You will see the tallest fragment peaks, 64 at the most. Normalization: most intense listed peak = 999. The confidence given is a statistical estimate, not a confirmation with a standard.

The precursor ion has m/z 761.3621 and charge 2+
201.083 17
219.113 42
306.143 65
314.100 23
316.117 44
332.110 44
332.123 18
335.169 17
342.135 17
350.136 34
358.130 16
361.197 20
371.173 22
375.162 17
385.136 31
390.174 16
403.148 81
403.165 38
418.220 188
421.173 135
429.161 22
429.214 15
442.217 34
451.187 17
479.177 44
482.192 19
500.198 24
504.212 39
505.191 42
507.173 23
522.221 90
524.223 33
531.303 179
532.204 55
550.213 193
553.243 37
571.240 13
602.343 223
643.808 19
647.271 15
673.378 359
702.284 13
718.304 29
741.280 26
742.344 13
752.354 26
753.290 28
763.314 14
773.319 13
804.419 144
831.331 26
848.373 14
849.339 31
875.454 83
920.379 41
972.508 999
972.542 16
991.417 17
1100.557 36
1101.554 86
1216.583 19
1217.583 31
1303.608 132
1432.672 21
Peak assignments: 361.197 -> y2; 418.220 -> y3; 531.303 -> y4; 602.343 -> y5; 673.378 -> y6; 804.419 -> y7; 875.454 -> y8; 972.508 -> y9; 1101.554 -> y10; 1216.583 -> y11; 1303.608 -> y12; 219.113 -> b2; 306.143 -> b3; 421.173 -> b4; 550.213 -> b5; 647.271 -> b6; 718.304 -> b7; 849.339 -> b8; 920.379 -> b9; 991.417 -> b10; 1432.672 -> y13-H2O; 403.165 -> b4-H2O; 532.204 -> b5-H2O; 831.331 -> b8-H2O; 522.221 -> a5; 752.354 -> precursor-H2O^2; 314.100 -> internal SDE-H2O; 332.110 -> internal SDE; 332.123 -> internal FSD-H2O; 350.136 -> internal FSD; 371.173 -> internal PAMA; 429.161 -> internal SDEP; 479.177 -> internal FSDE
Proposed peptide: AFSDEPAMAAIGWR - 0.99
Precursor mass error: +1.0 ppm | Matched intensity: 82% | Bond coverage: 11 of 13 | Protein's organism: Caulobacter vibrioides | Order taken from the database: A1-F2, W13-R14

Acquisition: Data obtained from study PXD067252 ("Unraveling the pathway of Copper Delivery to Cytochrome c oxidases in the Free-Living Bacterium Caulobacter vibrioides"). Organism: Caulobacter vibrioides NA1000. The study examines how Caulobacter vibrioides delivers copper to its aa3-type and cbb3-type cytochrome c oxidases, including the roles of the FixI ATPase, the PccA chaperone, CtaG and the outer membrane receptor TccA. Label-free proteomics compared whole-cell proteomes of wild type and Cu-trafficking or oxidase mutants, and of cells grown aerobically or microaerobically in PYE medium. Experimental condition: strain: NA1000; material: whole cells. Peptides were produced with trypsin as the protease. Instrument: timsTOF Pro.